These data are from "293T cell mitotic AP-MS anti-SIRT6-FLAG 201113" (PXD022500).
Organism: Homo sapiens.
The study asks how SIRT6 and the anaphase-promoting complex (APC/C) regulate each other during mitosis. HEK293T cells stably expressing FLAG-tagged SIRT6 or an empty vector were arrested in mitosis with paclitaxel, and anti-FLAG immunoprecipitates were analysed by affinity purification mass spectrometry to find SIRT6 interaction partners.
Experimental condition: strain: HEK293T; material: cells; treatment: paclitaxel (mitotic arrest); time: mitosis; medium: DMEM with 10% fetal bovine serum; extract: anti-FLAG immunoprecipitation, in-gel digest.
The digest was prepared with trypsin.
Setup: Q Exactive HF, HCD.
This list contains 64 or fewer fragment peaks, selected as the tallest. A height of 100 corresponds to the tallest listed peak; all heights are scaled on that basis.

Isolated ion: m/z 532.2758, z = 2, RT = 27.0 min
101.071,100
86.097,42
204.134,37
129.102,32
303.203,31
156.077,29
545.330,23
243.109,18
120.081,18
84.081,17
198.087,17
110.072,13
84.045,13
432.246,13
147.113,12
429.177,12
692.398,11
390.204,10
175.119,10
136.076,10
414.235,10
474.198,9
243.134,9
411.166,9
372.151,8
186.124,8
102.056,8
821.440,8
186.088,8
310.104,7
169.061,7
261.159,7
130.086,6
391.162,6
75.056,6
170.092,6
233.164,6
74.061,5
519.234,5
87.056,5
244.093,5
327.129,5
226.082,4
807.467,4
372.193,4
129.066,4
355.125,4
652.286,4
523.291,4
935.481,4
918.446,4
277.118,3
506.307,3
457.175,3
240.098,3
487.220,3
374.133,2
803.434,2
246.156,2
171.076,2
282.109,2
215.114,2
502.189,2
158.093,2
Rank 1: [Carbamidomethyl]-ANEFLEVGK (fair, 80%)
Precursor neutral mass: 1062.537 Da
Annotated peaks:
147.113 → y1
204.134 → y2
303.203 → y3
432.246 → y4
545.330 → y5
692.398 → y6
821.440 → y7
935.481 → y8
129.066 → b1
243.109 → b2
372.151 → b3
129.102 → y1-18
130.086 → y1-17
186.124 → y2-18
414.235 → y4-18
803.434 → y7-18
226.082 → b2-17
355.125 → b3-17
502.189 → b4-17
101.071 → a1
215.114 → a2
233.164 → int(FL-28)
243.134 → int(LE)
244.093 → int(NE)
261.159 → int(FL)
277.118 → int(EF)
372.193 → int(EFL-18)
390.204 → int(EFL)
391.162 → int(NEF)
84.045 → immonium E-18
84.081 → immonium K-17
86.097 → immonium L/I
87.056 → immonium N
102.056 → immonium E
120.081 → immonium F